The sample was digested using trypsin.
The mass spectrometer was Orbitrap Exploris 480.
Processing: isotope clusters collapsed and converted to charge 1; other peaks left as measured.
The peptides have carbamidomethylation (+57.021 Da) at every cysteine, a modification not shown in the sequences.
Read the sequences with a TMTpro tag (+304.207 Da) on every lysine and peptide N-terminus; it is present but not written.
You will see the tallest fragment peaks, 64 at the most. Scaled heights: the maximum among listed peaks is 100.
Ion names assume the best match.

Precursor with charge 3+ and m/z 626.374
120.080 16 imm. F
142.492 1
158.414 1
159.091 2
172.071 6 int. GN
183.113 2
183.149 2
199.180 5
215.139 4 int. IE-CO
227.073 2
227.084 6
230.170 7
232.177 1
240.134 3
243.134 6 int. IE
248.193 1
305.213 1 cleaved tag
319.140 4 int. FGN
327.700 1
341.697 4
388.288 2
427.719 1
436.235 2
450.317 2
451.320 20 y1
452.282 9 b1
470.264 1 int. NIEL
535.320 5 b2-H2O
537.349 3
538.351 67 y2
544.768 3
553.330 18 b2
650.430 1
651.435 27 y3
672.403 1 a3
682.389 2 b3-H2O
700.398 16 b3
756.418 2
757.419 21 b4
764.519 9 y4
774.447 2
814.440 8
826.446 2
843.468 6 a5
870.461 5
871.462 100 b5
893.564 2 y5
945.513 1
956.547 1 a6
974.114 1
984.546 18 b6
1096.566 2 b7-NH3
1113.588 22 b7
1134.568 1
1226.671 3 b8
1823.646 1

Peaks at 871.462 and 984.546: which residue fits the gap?
The two peaks differ by 113.084; this matches leucine or isoleucine (L/I), residue mass 113.084.

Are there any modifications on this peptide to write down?
No modification to report.

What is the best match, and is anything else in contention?
FTFGNIELISK
Confidence in the match: 99%

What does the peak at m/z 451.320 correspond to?
The ion y1 accounts for m/z 451.320: the last residue (K), charge 1+.